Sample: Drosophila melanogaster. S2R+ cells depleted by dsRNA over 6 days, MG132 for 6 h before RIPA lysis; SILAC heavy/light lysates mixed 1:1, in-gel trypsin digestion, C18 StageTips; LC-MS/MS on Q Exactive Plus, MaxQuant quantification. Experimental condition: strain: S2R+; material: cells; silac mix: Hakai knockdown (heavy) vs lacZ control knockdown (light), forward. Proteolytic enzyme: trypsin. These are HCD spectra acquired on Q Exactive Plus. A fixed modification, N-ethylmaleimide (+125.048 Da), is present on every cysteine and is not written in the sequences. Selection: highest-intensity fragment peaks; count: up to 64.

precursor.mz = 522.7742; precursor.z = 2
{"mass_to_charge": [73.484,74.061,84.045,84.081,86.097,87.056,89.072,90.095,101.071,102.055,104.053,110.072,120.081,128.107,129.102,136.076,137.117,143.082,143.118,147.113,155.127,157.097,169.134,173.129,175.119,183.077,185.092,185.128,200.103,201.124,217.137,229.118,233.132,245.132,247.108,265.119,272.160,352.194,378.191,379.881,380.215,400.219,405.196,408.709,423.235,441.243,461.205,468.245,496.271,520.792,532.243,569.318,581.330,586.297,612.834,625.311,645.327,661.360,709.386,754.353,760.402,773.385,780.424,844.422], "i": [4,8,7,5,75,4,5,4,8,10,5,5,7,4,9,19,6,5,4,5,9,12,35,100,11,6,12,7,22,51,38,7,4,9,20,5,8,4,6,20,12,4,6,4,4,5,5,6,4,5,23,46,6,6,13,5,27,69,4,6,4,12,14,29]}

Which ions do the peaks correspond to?
185.128	y1
461.205	y3
532.243	y4
645.327	y5
773.385	y6
844.422	y7
201.124	b2
272.160	b3
400.219	b4
468.245	y4-CH4SO
581.330	y5-CH4SO
709.386	y6-CH4SO
378.191	y6-H2O(2+)
780.424	y7-CH4SO
173.129	a2
84.045	imm(E-H2O)
86.097	imm(L/I)
101.071	imm(Q)
102.055	imm(E)
104.053	imm(M)

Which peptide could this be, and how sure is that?
* SIAQLAM(ox)ER(+10), probability 0.99

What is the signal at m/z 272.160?
What appears at m/z 272.160 is b3, namely the first 3 residues (SIA), charge 1+.

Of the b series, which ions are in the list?
b2, b3 and b4.